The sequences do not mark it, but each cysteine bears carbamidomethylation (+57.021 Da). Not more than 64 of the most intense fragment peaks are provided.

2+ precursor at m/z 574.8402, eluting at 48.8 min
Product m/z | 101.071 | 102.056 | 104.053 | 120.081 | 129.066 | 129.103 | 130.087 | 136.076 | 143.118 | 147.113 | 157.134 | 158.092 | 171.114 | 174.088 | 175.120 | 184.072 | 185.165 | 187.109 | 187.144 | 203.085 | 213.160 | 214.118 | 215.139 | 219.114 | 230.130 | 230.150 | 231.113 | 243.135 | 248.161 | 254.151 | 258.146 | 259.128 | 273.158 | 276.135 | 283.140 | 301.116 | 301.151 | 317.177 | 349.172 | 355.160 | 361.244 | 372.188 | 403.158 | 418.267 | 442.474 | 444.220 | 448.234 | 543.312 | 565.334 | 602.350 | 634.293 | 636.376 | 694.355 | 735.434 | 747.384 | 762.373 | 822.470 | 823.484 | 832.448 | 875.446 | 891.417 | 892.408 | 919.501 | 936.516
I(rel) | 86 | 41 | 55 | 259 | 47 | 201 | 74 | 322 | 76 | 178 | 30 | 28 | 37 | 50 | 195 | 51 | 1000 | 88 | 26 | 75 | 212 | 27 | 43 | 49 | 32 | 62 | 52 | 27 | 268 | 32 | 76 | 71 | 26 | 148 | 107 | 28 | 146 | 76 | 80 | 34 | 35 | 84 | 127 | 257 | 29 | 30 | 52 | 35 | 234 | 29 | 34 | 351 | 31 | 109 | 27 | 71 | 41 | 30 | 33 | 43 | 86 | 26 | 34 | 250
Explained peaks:
185.165,a2
636.376,y6
248.161,y2
120.081,F immonium
418.267,y4
936.516,y9
565.334,y5
213.160,b2
129.103,y1-H2O
147.113,y1
276.135,int. AFG
301.151,int. VNS
735.434,y7
283.140,int. VNS-H2O
187.109,int. SV
372.188,int. NSVA
143.118,int. VA-CO
258.146,int. SVA
130.087,y1-NH3
230.150,y2-H2O
219.114,int. AF
215.139,int. LT
822.470,y8
171.114,int. VA
361.244,y3
919.501,y9-NH3
214.118,int. VN
187.144,int. LT-CO
Peptide call: LVNSVAFGLTK (0.99)
Modifications: none; Theoretical neutral mass: 1147.6601 Da; Error: +5.0 ppm; Share of listed intensity explained: 68%; Protein: HDOD domain-containing protein (HMPREF9195_00909, A0AA87TF59); Residues: 279-289; Order not shown by the fragments: L1-V2

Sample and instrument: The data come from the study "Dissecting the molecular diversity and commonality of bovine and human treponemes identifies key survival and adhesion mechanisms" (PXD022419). The sample: organism: Treponema sp. T19; material: cell pellet. The peptides come from proteins digested with trypsin. These spectra were measured on Q Exactive.